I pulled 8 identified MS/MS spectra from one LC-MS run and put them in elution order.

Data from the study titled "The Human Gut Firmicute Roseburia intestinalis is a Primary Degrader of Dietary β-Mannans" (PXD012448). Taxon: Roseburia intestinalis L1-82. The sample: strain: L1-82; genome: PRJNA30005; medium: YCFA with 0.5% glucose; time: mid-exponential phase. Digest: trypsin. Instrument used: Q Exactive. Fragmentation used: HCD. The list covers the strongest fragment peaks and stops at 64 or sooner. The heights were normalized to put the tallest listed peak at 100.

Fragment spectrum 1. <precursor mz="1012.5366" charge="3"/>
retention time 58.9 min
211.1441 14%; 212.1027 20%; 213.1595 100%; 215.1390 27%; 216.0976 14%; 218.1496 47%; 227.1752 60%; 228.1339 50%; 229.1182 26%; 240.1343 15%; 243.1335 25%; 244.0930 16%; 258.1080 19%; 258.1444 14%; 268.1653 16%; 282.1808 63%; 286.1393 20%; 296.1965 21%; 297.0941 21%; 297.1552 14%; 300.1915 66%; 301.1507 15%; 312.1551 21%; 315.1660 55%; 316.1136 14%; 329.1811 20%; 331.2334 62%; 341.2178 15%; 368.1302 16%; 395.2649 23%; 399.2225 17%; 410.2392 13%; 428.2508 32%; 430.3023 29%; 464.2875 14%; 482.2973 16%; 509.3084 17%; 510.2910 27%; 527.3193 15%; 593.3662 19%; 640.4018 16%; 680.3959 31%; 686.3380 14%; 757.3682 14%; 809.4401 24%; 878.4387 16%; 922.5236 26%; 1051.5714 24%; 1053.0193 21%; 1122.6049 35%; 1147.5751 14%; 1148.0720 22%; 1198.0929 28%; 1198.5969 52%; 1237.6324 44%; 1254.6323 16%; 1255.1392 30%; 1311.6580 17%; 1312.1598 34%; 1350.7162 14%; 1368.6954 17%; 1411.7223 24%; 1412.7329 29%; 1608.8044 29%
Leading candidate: VLSLNLTTAQADAKEEIDAELESYVLAK isolated at M+1 - 0.98
Peaks accounted for:
m/z 218.15: y2 +AK
m/z 331.23: y3 +L
m/z 430.30: y4 +V
m/z 593.37: y5 +Y
m/z 680.40: y6 +S
m/z 809.44: y7 +E
m/z 922.52: y8 +L
m/z 1051.57: y9 +E
m/z 1122.60: y10 +A
m/z 1237.63: y11 +D
m/z 1350.72: y12 +I
m/z 1608.80: y14 +EE
m/z 1147.58: y21 2+
m/z 1198.09: y22 2+ +T
m/z 1254.63: y23 2+ +L
m/z 1311.66: y24 2+ +N
m/z 1411.72: y26 2+ +SL
m/z 213.16: b2 +VL
m/z 300.19: b3 +S
m/z 527.32: b5 +LN
m/z 640.40: b6 +L
m/z 1053.02: y19-NH3 2+
m/z 282.18: b3-H2O
m/z 395.26: b4-H2O
m/z 509.31: b5-H2O
m/z 510.29: b5-NH3
m/z 215.14: LT internal
m/z 228.13: LN internal
m/z 229.12: ID internal
m/z 240.13: KE-H2O internal
m/z 243.13: EI internal
m/z 258.11: ADA internal
m/z 258.14: KE internal
m/z 297.16: SLN-H2O internal
m/z 301.15: TAQ internal
m/z 315.17: SLN internal
m/z 316.11: DAE internal
m/z 329.18: NLT internal
m/z 341.22: LNL internal
m/z 428.25: LSLN internal
m/z 1148.07: y21 2+ M+1
m/z 1198.60: y22 2+ M+1
m/z 1255.14: y23 2+ M+1
m/z 1312.16: y24 2+ M+1

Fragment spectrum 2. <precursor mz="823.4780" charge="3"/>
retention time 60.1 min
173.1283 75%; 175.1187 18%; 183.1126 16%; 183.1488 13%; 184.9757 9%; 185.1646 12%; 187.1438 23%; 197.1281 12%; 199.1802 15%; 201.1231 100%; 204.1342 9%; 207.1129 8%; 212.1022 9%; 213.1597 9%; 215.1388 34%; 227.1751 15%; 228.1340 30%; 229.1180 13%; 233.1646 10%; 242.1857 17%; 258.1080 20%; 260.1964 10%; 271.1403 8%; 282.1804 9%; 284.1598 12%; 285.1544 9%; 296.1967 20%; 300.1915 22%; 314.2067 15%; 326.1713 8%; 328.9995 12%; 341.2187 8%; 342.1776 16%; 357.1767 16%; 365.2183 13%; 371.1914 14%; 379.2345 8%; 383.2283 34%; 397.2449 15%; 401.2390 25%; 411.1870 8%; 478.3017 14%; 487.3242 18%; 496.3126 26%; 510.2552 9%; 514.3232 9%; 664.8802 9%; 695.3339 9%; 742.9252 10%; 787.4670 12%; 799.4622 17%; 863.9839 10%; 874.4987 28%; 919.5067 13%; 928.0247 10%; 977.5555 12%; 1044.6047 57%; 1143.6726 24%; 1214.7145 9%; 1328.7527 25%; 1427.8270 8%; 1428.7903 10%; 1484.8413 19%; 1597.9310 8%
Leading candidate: SLVTLVQELGVNAVGISGKDGGLLK isolated at M+1 - 0.99
Peaks accounted for:
m/z 260.20: y2 +LK
m/z 187.14: y3 2+ +L
m/z 487.32: y5 +GG
m/z 787.47: y8 +GKD
m/z 874.50: y9 +S
m/z 1044.60: y11 +GI
m/z 1143.67: y12 +V
m/z 1214.71: y13 +A
m/z 1328.75: y14 +N
m/z 664.88: y14 2+
m/z 1427.83: y15 +V
m/z 1484.84: y16 +G
m/z 742.93: y16 2+
m/z 1597.93: y17 +L
m/z 799.46: y17 2+
m/z 863.98: y18 2+ +E
m/z 928.02: y19 2+ +Q
m/z 977.56: y20 2+ +V
m/z 201.12: b2 +SL
m/z 300.19: b3 +V
m/z 401.24: b4 +T
m/z 514.32: b5 +L
m/z 242.19: y2-H2O
m/z 919.51: y19-NH3 2+
m/z 183.11: b2-H2O
m/z 282.18: b3-H2O
m/z 383.23: b4-H2O
m/z 496.31: b5-H2O
m/z 173.13: a2
m/z 185.16: LV-CO internal
m/z 197.13: TL-H2O internal
m/z 199.18: LL-CO internal
m/z 213.16: LV internal
m/z 215.14: TL internal
m/z 227.18: LL internal
m/z 228.13: VQ internal
m/z 258.11: QE internal
m/z 271.14: GVN internal
m/z 285.15: VNA internal
m/z 296.20: LVT-H2O internal
m/z 314.21: LVT internal
m/z 341.22: LVQ internal
m/z 342.18: GVNA internal
m/z 357.18: VQE internal
m/z 371.19: QEL internal

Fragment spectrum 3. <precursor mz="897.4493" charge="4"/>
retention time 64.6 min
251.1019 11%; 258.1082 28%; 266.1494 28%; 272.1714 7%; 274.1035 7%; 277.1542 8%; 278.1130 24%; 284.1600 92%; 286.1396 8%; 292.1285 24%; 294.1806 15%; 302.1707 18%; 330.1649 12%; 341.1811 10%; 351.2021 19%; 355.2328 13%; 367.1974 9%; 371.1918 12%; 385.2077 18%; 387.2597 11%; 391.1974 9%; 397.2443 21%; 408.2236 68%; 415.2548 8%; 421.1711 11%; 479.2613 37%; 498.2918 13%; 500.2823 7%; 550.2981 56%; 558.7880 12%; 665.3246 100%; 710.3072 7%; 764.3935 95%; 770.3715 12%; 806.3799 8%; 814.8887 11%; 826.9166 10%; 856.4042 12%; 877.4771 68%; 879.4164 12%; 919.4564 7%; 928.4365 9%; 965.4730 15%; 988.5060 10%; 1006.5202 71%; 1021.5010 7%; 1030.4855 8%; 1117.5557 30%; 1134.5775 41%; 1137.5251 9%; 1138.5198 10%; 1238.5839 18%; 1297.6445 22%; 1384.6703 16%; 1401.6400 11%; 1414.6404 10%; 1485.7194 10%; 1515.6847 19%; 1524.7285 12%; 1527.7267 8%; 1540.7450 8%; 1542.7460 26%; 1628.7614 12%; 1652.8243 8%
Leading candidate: ISTITGDAVEHPGNFLYNIGTSYQELVDAAGGFK isolated at M+2 - 0.98
Peaks accounted for:
m/z 294.18: y2 +FK
m/z 351.20: y3 +G
m/z 408.22: y4 +G
m/z 479.26: y5 +A
m/z 550.30: y6 +A
m/z 665.32: y7 +D
m/z 764.39: y8 +V
m/z 877.48: y9 +L
m/z 1006.52: y10 +E
m/z 1134.58: y11 +Q
m/z 1297.64: y12 +Y
m/z 1384.67: y13 +S
m/z 1485.72: y14 +T
m/z 1542.75: y15 +G
m/z 302.17: b3 +IST
m/z 415.25: b4 +I
m/z 770.37: b15 2+
m/z 1652.82: b16 +L
m/z 826.92: b16 2+
m/z 965.47: b18 2+ +YN
m/z 277.15: y2-NH3
m/z 391.20: y4-NH3
m/z 988.51: y10-H2O
m/z 1117.56: y11-NH3
m/z 558.79: y11-H2O 2+
m/z 1524.73: y15-H2O
m/z 284.16: b3-H2O
m/z 397.24: b4-H2O
m/z 498.29: b5-H2O
m/z 387.26: a4
m/z 251.10: SY internal
m/z 258.11: QE internal
m/z 274.10: TGD internal
m/z 278.11: YN internal
m/z 286.14: DAV internal
m/z 292.13: YQ internal
m/z 371.19: QEL internal
m/z 421.17: YQE internal

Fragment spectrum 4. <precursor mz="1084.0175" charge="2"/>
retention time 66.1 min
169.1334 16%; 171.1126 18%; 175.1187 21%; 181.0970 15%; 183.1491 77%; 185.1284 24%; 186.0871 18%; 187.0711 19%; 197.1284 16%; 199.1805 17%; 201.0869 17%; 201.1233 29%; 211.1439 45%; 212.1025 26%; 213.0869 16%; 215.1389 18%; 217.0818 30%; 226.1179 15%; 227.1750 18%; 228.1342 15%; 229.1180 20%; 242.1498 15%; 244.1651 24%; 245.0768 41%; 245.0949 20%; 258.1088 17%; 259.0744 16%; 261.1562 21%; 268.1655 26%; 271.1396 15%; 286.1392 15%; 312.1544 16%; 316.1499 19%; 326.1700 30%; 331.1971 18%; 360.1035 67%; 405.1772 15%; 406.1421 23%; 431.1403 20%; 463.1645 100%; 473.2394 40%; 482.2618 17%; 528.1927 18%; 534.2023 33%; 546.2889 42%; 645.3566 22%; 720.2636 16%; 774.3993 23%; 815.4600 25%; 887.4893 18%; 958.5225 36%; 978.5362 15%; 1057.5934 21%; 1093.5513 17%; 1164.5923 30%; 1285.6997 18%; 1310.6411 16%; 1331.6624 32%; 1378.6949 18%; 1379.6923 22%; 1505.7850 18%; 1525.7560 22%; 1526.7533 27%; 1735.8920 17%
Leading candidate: DEDAPIFDVADYGLVGDLNK isolated at M+1 - 0.99
Peaks accounted for:
m/z 261.16: y2 +NK
m/z 546.29: y5 +GDL
m/z 645.36: y6 +V
m/z 815.46: y8 +GL
m/z 1093.55: y10 +DY
m/z 1164.59: y11 +A
m/z 1378.69: y13 +DV
m/z 1525.76: y14 +F
m/z 1735.89: y16 +PI
m/z 245.08: b2 +DE
m/z 360.10: b3 +D
m/z 431.14: b4 +A
m/z 528.19: b5 +P
m/z 217.08: a2
m/z 286.14: DVA internal
m/z 473.24: PIFD internal
m/z 1379.69: y13 M+1
m/z 1526.75: y14 M+1

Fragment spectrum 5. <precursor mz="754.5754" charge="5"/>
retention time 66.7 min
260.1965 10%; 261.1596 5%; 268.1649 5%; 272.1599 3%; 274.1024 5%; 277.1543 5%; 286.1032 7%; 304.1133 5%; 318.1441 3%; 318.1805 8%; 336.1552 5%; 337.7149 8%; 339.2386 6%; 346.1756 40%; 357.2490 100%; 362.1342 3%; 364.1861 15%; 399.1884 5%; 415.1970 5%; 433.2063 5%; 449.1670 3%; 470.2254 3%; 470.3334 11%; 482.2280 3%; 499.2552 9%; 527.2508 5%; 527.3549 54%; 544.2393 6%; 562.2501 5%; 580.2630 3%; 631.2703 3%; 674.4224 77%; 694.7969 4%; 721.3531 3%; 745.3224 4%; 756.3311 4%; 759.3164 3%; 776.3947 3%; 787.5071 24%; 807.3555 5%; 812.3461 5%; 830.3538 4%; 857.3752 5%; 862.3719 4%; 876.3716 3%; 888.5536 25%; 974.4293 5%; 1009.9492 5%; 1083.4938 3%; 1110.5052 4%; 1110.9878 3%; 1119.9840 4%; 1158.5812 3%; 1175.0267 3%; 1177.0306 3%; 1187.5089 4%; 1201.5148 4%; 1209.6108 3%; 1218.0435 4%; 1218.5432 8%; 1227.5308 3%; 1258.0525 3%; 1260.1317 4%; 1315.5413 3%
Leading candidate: YSLYSESLASFTTGDLYDHHDASGFITLFGLPLK isolated at M+3 - 0.90
Peaks accounted for:
m/z 260.20: y2 +LK
m/z 357.25: y3 +P
m/z 470.33: y4 +L
m/z 527.35: y5 +G
m/z 674.42: y6 +F
m/z 337.71: y6 2+
m/z 787.51: y7 +L
m/z 888.55: y8 +T
m/z 1158.58: y21 2+
m/z 364.19: b3 +YSL
m/z 527.25: b4 +Y
m/z 830.35: b7 +SES
m/z 339.24: y3-H2O
m/z 346.18: b3-H2O
m/z 812.35: b7-H2O
m/z 1083.49: b10-H2O
m/z 499.26: a4
m/z 261.16: FI internal
m/z 268.16: GLP internal
m/z 272.16: SLA internal
m/z 274.10: TGD internal
m/z 277.15: LY internal
m/z 286.10: SES-H2O internal
m/z 304.11: SES internal
m/z 318.14: SFT-H2O internal
m/z 318.18: GFI internal
m/z 336.16: SFT internal

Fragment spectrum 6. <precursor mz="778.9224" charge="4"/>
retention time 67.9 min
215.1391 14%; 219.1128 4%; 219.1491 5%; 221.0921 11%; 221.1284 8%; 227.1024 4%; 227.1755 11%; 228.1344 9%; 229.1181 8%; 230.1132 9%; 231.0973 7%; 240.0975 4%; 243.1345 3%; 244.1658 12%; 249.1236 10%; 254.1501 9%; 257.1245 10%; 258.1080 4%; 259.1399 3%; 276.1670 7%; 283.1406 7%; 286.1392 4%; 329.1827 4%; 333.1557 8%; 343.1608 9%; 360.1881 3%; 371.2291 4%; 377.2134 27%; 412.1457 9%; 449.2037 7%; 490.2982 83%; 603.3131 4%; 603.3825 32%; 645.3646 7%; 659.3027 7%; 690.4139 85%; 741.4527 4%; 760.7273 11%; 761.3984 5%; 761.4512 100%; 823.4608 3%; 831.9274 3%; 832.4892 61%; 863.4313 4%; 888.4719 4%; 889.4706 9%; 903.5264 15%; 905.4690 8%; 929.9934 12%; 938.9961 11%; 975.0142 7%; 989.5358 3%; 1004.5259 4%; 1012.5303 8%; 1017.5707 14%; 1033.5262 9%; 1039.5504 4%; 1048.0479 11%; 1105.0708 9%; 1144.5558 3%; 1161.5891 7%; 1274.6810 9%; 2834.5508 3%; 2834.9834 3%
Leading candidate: YGLDNLTKQQLKEMLTFANAAASIITTR isolated at M+1 - 0.99
Peaks accounted for:
m/z 276.17: y2 +TR
m/z 377.21: y3 +T
m/z 490.30: y4 +I
m/z 603.38: y5 +I
m/z 690.41: y6 +S
m/z 761.45: y7 +A
m/z 832.49: y8 +A
m/z 903.53: y9 +A
m/z 1017.57: y10 +N
m/z 221.09: b2 +YG
m/z 449.20: b4 +LD
m/z 905.47: b8
m/z 1033.53: b9 +Q
m/z 1161.59: b10 +Q
m/z 1274.68: b11 +L
m/z 831.93: b14 2+ +KEM
m/z 888.47: b15 2+ +L
m/z 939.00: b16 2+ +T
m/z 1012.53: b17 2+ +F
m/z 1048.05: b18 2+ +A
m/z 1105.07: b19 2+ +N
m/z 760.73: b20 3+ +A
m/z 259.14: y2-NH3
m/z 360.19: y3-NH3
m/z 659.30: b6-NH3
m/z 1144.56: b10-NH3
m/z 929.99: b16-H2O 2+
m/z 215.14: LT internal
m/z 219.11: FA internal
m/z 221.13: TF-CO internal
m/z 227.18: II internal
m/z 228.13: NL internal
m/z 229.12: LD internal
m/z 230.11: AAS internal
m/z 249.12: TF internal
m/z 257.12: QQ internal
m/z 286.14: GLD internal
m/z 329.18: NLT internal
m/z 333.16: FAN internal
m/z 343.16: LDN internal
m/z 371.23: LKE internal

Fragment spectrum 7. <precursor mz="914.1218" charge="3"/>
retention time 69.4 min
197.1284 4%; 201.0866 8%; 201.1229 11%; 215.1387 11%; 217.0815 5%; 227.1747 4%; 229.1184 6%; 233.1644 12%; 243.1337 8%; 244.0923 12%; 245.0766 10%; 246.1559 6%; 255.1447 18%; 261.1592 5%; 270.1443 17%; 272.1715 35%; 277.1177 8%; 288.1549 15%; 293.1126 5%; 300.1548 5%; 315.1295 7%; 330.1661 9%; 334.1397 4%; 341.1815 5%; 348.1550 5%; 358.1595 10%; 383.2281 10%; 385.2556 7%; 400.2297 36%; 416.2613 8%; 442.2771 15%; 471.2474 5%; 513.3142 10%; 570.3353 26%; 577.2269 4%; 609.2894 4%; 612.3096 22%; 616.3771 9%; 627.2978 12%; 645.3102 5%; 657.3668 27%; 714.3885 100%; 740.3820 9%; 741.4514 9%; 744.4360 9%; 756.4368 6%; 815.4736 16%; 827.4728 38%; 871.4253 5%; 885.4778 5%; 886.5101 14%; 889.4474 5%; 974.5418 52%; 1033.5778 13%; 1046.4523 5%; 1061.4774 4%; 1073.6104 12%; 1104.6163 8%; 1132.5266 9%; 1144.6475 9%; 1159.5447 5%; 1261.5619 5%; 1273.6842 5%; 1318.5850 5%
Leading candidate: SVTIDELMENEGFEAVFIGSGAGLPR isolated at M+2 - 0.99
Peaks accounted for:
m/z 272.17: y2 +PR
m/z 385.26: y3 +L
m/z 442.28: y4 +G
m/z 513.31: y5 +A
m/z 570.34: y6 +G
m/z 657.37: y7 +S
m/z 714.39: y8 +G
m/z 827.47: y9 +I
m/z 974.54: y10 +F
m/z 1073.61: y11 +V
m/z 1144.65: y12 +A
m/z 1273.68: y13 +E
m/z 288.15: b3 +SVT
m/z 645.31: b6 +IDE
m/z 1132.53: b10
m/z 1261.56: b11 +E
m/z 1318.59: b12 +G
m/z 255.14: y2-NH3
m/z 270.14: b3-H2O
m/z 383.23: b4-H2O
m/z 627.30: b6-H2O
m/z 740.38: b7-H2O
m/z 871.43: b8-H2O
m/z 197.13: TI-H2O internal
m/z 201.09: EA internal
m/z 201.12: VT internal
m/z 215.14: TI internal
m/z 217.08: DE-CO internal
m/z 229.12: ID internal
m/z 233.16: FI-CO internal
m/z 243.13: EL internal
m/z 244.09: EN internal
m/z 245.08: DE internal
m/z 261.16: FI internal
m/z 277.12: FE internal
m/z 300.15: EAV internal
m/z 330.17: TID internal
m/z 334.14: EGF internal
m/z 348.16: FEA internal
m/z 358.16: IDE internal
m/z 471.25: IDEL internal

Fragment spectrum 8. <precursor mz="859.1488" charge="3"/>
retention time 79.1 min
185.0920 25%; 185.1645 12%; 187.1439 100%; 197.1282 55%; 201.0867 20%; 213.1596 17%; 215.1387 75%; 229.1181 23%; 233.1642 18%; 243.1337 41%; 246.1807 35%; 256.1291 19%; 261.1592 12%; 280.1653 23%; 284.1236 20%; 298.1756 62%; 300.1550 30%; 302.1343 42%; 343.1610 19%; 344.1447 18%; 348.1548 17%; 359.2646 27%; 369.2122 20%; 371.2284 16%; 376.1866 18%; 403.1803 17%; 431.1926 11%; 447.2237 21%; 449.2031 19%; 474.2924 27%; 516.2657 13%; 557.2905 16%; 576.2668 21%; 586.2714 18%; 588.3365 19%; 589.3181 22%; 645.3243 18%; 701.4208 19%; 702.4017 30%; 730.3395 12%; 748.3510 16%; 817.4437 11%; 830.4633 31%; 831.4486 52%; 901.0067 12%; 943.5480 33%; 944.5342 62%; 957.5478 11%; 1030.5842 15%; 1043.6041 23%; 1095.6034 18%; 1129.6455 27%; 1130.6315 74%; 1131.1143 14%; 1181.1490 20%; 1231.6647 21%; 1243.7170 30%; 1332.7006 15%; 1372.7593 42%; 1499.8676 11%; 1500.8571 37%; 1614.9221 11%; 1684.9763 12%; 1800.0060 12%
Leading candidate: LTTAEFIDAIKELSVLELN(deam)DLVK - 0.90
Peaks accounted for:
m/z 246.18: y2 +VK
m/z 359.26: y3 +L
m/z 474.29: y4 +D
m/z 589.32: y5 +N(deam)
m/z 702.40: y6 +L
m/z 831.45: y7 +E
m/z 944.53: y8 +L
m/z 1043.60: y9 +V
m/z 1130.63: y10 +S
m/z 1243.72: y11 +L
m/z 1372.76: y12 +E
m/z 1500.86: y13 +K
m/z 1684.98: y15 +AI
m/z 1800.01: y16 +D
m/z 1030.58: y18 2+ +FI
m/z 1181.15: y21 2+ +TAE
m/z 1231.66: y22 2+ +T
m/z 215.14: b2 +LT
m/z 516.27: b5 +TAE
m/z 1332.70: b12
m/z 197.13: b2-H2O
m/z 298.18: b3-H2O
m/z 369.21: b4-H2O
m/z 645.32: b6-H2O
m/z 187.14: a2
m/z 185.16: VL-CO internal
m/z 201.09: AE internal
m/z 213.16: VL internal
m/z 229.12: ID internal
m/z 233.16: FI-CO internal
m/z 243.13: EL internal
m/z 261.16: FI internal
m/z 284.12: TAE-H2O internal
m/z 300.16: IDA internal
m/z 302.13: TAE internal
m/z 344.14: LN(deam)D internal
m/z 348.15: AEF internal
m/z 371.23: IKE internal
m/z 376.19: FID internal
m/z 403.18: TTAE internal
m/z 447.22: FIDA internal
m/z 449.20: TAEF internal